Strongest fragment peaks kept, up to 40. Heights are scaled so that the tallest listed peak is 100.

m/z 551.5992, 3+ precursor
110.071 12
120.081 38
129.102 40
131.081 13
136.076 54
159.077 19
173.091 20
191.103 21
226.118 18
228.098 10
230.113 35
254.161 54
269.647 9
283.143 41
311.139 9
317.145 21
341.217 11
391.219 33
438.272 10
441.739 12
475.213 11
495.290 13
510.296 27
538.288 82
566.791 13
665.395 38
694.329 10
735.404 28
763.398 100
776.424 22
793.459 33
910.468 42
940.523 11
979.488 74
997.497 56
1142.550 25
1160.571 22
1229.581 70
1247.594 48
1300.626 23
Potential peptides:
1. RPHFPQFSYSASGTA - 99%
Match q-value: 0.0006; Measured neutral mass: 1651.776 Da; Order taken from the database: R1-P2, P5-Q6, A11-G13, T14-A15
What each peak is: 110.071 imm. H | 120.081 imm. F | 131.081 SA-CO internal | 136.076 imm. Y | 159.077 SA internal | 173.091 y2-H2O+ | 191.103 y2+ | 226.118 PQ internal | 230.113 y3-H2O+ | 254.161 b2+ | 269.647 b4++ | 317.145 y4-H2O+ | 391.219 b3+ | 475.213 y6-H2O+ | 510.296 a4+ | 538.288 b4+ | 694.329 b12-H2O++ | 735.404 a6+ | 763.398 b6+ | 910.468 b7+ | 979.488 b8-H2O+ | 997.497 b8+ | 1142.550 b9-H2O+ | 1160.571 b9+ | 1229.581 b10-H2O+ | 1247.594 b10+ | 1300.626 b11-H2O+
Probably co-isolated: YFQGLGPPPK [z=2] - 311.139 b2+ | 341.217 y3+ | 438.272 y4+ | 495.290 y5+ | 665.395 y7+ | 793.459 y8+ | 940.523 y9+

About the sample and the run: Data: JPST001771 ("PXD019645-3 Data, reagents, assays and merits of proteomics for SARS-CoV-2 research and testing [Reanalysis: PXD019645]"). Experimental condition: material: cells. Digestion was done with trypsin. For these measurements the instrument was Orbitrap Fusion Lumos.